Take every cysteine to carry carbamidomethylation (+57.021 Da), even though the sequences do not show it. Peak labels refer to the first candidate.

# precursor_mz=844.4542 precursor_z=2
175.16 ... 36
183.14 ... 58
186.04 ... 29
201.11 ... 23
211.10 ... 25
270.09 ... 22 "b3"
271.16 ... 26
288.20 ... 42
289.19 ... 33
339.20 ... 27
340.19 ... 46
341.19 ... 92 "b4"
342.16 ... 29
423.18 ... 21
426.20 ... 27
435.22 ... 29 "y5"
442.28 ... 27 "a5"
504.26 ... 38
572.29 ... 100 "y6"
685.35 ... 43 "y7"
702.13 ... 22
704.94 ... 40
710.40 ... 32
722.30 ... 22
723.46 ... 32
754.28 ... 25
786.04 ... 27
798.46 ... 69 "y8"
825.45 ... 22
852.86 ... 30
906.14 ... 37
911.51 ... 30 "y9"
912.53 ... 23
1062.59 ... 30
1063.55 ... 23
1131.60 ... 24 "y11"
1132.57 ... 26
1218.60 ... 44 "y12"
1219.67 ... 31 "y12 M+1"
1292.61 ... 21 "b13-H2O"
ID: LGVAESGYILIHGGSSK, probability 99%
Matched intensity: 38%
Backbone bonds with an ion: 9 of 16
Source protein: Glycosyl transferase, family 9 (Tery_0610, Q118M0)
Residues: 166-182
Protein's organism: Trichodesmium erythraeum
Order taken from the database: L1-V3, G7-Y8, G13-K17

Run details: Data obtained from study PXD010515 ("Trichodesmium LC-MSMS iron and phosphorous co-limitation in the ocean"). The sample material stems from Trichodesmium erythraeum IMS101. Recorded for this sample: strain: IMS101. The peptides result from digestion with trypsin. Data were collected on Orbitrap Fusion. The fragment scans are low resolution (about ±0.5 m/z).